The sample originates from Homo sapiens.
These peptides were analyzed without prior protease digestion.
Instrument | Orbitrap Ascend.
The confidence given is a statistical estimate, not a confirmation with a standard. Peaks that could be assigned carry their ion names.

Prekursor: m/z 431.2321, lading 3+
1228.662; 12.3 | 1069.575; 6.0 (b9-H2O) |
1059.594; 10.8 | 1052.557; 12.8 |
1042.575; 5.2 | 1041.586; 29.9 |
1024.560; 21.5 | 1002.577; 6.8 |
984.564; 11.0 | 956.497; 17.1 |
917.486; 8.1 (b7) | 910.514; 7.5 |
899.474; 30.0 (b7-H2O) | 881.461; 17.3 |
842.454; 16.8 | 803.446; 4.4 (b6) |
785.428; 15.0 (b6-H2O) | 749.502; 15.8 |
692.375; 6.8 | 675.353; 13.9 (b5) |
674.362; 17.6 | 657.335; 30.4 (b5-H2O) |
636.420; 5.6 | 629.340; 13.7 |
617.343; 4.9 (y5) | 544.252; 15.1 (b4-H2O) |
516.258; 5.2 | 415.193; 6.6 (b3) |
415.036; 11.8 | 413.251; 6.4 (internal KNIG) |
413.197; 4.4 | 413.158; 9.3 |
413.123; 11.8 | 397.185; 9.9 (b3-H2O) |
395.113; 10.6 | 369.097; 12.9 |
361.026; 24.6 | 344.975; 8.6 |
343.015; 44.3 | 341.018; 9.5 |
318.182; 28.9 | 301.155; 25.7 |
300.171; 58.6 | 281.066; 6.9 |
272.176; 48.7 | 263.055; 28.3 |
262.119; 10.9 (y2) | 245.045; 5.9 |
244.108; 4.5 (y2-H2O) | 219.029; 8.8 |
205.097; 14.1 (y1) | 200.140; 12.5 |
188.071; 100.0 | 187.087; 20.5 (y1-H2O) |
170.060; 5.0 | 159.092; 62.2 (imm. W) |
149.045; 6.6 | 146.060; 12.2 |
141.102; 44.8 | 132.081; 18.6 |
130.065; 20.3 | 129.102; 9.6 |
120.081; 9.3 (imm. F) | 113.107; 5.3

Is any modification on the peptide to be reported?
No, there is none to report.

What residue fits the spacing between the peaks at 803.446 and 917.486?
The difference is 114.040, which corresponds to asparagine (N), residue mass 114.043.

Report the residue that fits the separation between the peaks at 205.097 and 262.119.
The distance between the peaks is 57.022, which fits the residue mass of glycine (G), 57.021.

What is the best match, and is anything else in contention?
#1 EERFLKNIGW	99%

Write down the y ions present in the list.
y1, y2 and y5.

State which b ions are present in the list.
b3, b5, b6 and b7.